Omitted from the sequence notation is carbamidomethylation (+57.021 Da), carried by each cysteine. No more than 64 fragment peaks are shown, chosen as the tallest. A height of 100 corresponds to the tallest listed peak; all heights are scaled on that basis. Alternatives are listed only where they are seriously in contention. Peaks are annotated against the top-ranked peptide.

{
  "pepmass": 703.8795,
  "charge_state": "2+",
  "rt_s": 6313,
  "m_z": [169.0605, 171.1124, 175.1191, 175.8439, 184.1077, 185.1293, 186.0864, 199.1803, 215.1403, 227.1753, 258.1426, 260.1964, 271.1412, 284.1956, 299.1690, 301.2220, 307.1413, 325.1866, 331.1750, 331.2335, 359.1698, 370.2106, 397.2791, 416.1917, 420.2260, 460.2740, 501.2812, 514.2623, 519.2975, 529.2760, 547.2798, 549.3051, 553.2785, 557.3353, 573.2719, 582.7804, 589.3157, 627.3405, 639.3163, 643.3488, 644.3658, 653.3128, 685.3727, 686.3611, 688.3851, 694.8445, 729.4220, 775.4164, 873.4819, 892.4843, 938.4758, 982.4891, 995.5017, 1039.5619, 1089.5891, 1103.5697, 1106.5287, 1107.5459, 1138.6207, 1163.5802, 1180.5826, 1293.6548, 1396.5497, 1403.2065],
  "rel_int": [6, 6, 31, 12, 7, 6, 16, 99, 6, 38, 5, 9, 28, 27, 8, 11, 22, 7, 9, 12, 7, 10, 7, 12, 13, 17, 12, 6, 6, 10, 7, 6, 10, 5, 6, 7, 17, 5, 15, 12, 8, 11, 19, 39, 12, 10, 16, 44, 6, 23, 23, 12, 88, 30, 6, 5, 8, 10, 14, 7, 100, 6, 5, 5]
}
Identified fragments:
m/z 260.20: y2+
m/z 331.23: y3+
m/z 460.27: y4+
m/z 589.32: y5+
m/z 688.39: y6+
m/z 775.42: y7+
m/z 938.48: y8+
m/z 995.50: y9+
m/z 1180.58: y11+
m/z 1293.65: y12+
m/z 227.18: b2+
m/z 284.20: b3+
m/z 1106.53: y10-NH3+
m/z 553.28: y10-H2O++
m/z 199.18: a2+
m/z 171.11: internal LG
m/z 185.13: internal AL
m/z 186.09: internal GQ
m/z 299.17: internal LGQ
Suggested sequence: LLGQGYSVEEALK - 99%
Chemical formula: C63H103N15O21
Monoisotopic mass: 1405.7453 Da
Precursor error: -0.6 ppm
Intensity explained: 51%
Bonds covered: 11 of 12
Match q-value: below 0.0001
Species: Aquifex aeolicus
Order not shown by the fragments: L12-K13

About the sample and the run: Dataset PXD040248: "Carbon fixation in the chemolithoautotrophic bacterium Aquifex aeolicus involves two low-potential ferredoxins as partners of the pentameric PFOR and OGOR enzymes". The biological material was derived from Aquifex aeolicus. Recorded for this sample: strain: VF5; material: cells; medium: SME mineral medium with H2/CO2 and thiosulfate; time: late exponential phase; extract: soluble fraction. Enzyme: trypsin. MS2 spectra: HCD, acquired on Q Exactive.